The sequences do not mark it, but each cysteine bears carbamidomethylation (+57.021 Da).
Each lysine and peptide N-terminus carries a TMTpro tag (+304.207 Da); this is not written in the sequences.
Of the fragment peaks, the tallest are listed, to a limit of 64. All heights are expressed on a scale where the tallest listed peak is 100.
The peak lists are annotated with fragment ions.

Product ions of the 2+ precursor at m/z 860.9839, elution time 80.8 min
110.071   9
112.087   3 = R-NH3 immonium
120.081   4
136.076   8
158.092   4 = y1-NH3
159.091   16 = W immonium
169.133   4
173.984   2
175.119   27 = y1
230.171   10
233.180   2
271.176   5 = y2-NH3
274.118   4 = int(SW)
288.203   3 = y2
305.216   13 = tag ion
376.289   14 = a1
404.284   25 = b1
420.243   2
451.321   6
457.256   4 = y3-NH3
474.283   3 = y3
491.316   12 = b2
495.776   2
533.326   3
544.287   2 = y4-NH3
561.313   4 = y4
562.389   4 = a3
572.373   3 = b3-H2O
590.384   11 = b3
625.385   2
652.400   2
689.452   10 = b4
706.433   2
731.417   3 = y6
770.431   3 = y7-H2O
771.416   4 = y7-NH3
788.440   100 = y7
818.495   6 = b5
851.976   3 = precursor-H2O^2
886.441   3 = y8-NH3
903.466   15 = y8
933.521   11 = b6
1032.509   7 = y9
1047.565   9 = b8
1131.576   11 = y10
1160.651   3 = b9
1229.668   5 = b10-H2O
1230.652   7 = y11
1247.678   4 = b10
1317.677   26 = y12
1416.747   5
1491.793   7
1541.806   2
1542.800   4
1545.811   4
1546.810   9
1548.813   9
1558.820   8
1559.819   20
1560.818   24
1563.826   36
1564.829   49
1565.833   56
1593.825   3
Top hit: VSVVEDGGLSWLR (0.99)
Monoisotopic mass: 1719.9480 Da
Backbone bonds with an ion: 12 of 12
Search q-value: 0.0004
Neutral mass: 1719.953 Da

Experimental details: Sample origin: Homo sapiens. Proteolysis was carried out with trypsin. Acquired with HCD fragmentation.